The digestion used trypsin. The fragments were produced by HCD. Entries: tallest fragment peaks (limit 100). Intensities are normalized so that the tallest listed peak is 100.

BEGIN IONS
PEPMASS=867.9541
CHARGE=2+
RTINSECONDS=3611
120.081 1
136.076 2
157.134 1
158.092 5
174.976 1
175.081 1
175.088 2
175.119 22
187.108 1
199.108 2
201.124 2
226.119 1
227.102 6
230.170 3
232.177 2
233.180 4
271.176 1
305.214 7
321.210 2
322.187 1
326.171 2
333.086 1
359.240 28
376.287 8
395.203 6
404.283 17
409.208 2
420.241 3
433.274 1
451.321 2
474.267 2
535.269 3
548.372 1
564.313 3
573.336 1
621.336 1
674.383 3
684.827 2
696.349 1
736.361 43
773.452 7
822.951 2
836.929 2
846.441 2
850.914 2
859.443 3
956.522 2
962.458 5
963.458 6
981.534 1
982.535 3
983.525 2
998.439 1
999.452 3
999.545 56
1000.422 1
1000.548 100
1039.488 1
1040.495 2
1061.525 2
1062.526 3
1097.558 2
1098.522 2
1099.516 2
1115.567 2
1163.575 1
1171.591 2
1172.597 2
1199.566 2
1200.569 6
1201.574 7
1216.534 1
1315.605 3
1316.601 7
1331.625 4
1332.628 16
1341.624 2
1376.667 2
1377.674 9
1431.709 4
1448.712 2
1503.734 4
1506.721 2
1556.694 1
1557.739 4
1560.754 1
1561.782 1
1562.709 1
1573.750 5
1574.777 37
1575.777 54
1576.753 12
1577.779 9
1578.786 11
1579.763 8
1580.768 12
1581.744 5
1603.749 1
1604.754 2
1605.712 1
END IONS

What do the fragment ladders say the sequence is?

The 2+ precursor ion, m/z 867.9541, has neutral mass 1733.894 Da.

Stepping through the y ions from the C-terminus, beginning from water plus a proton (19.018):
y1 175.119: +156.101 = R
y3 359.240: +184.121 = a gap that could be A + L/I
y4 474.267: +115.027 = D
y5 573.336: +99.069 = V
y6 674.383: +101.047 = T
y7 773.452: +99.069 = V
y9 999.545: +226.093 = a gap that could be E + P
y11 1171.591: +172.046 = a gap that could be D + G
y12 1331.625: +160.034 = C(+57.02)
Mass difference, last y ion to MH+: 403.28 = V with the terminal +304.21

Reading the b ions from the N-terminus, with a proton (1.007) as the start:
b1 404.283: +403.276 = V with the terminal +304.21
b2 564.313: +160.030 = C(+57.02)
b3 621.336: +57.023 = G
b4 736.361: +115.025 = D
b6 962.458: +226.097 = a gap that could be E + P
b7 1061.525: +99.067 = V
b 1376.667: +315.142 = a gap, left open
Between the last b ion and the whole peptide (MH+ - H2O): 340.22 = a gap, left open

Partial sequence: [TMTpro]-VC[Carbamidomethyl]GD<226.097>VTVD<184.121>R.

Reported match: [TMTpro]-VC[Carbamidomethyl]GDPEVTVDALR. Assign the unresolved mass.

Gap 226.097 -> PE (226.095)
Gap 184.121 -> AL (184.121)
Total: 1733.894 Da calculated, 1733.894 Da from the precursor.

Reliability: 99%
Peak assignments: 999.545 is y9; 736.361 is b4; 359.240 is y3; 175.119 is y1; 404.283 is b1; 376.287 is a1; 305.214 is whole tag; 773.452 is y7; 963.458 is b6 isotope; 962.458 is b6; 158.092 is y1-NH3; 1331.625 is y12; 564.313 is b2; 859.443 is parent-NH3++; 1062.526 is b7 isotope; 674.383 is y6; 1172.597 is y11 isotope; 1061.525 is b7; 1171.591 is y11; 326.171 is int(PEV); 1376.667 is b10; 474.267 is y4; 981.534 is y9-H2O; 271.176 is y2-NH3; 573.336 is y5; 621.336 is b3; 333.086 is int(C[Carbamidomethyl]GD)